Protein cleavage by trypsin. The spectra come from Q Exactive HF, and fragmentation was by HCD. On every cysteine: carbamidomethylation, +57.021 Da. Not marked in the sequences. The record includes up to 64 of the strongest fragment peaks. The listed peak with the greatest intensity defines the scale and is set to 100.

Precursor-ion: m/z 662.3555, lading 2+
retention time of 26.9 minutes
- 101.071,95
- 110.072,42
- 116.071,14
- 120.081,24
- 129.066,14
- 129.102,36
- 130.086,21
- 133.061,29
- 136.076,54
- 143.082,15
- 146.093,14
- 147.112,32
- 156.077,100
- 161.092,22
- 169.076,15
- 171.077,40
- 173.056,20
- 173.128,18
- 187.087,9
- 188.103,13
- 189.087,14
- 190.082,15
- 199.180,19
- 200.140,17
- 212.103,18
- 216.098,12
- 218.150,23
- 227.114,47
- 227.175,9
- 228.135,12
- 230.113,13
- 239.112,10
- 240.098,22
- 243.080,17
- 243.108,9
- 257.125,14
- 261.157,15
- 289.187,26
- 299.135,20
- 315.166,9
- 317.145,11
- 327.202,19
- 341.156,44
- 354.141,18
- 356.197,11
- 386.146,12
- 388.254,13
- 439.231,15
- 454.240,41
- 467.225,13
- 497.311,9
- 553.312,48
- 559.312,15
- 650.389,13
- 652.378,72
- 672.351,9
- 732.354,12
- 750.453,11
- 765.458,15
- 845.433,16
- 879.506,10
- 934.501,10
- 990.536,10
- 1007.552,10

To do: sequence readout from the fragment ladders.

Precursor record: m/z 662.3555 | charge 2+ | neutral mass 1322.696 Da.

Beginning at water plus a proton (19.018), read the y ions from the C-terminus:
y1 156.077: +137.059 = H
y2 227.114: +71.037 = A
y3 341.156: +114.042 = N
y4 454.240: +113.084 = L/I
y5 553.312: +99.072 = V
y6 652.378: +99.066 = V
y7 765.458: +113.080 = L/I
y8 879.506: +114.048 = N
Delta (MH+ - last y): 444.20 = an open gap

b series | from N-terminus | start H+ (1.007):
b2 189.087: +188.080 = possibly G + M, or S + T
b3 317.145: +128.058 = Q

Across the two ladders, b 317.145 to the complement of y 879.506: 128.06 = Q

What the steps support is [188.080 Da]QQNLVVLNAH; they leave the rest open. Mass does not tell L from I, so L stands for either.

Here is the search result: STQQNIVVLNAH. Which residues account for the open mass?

ST weighs 188.080, for the gap of 188.080.
The whole peptide comes to 1322.694 Da, against 1322.696 measured.

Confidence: 0.99
Annotated peaks:
| m/z | ion |
|---|---|
| 101.071 | imm(Q) |
| 110.072 | imm(H) |
| 156.077 | y1 |
| 161.092 | a2 |
| 171.077 | b2-18 |
| 189.087 | b2 |
| 227.114 | y2 |
| 299.135 | b3-18 |
| 317.145 | b3 |
| 327.202 | NIV internal |
| 341.156 | y3 |
| 454.240 | y4 |
| 553.312 | y5 |
| 652.378 | y6 |
| 765.458 | y7 |
| 879.506 | y8 |
| 990.536 | y9-17 |